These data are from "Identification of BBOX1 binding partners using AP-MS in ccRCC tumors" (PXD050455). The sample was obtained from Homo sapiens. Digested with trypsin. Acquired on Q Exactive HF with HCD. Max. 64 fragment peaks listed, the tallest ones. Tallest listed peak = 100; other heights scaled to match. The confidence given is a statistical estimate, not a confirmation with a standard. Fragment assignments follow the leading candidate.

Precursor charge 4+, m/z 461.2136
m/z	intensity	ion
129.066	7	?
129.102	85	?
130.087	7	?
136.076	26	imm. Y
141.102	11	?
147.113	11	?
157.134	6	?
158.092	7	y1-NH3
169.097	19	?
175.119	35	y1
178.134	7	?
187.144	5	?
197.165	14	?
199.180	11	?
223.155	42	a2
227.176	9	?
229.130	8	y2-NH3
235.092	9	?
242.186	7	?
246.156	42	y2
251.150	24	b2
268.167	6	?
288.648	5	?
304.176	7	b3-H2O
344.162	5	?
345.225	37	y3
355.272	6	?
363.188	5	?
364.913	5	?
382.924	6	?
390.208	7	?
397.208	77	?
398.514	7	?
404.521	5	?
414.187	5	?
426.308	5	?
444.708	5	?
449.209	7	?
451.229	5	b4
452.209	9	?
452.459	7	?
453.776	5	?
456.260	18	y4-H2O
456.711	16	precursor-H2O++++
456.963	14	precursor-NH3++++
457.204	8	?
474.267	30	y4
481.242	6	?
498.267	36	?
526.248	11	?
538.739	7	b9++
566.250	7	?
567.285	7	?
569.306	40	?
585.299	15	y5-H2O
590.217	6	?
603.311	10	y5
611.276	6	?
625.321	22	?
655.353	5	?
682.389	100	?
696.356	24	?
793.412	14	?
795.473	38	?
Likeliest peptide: HIAEDSDRKYEEVAR with an aluminium ion in place of three protons (+23.958 Da) (unlocalised) (0.90)
Protein: Tropomyosin beta chain (TPM2, P07951); Position in protein: 153-167; Species: Homo sapiens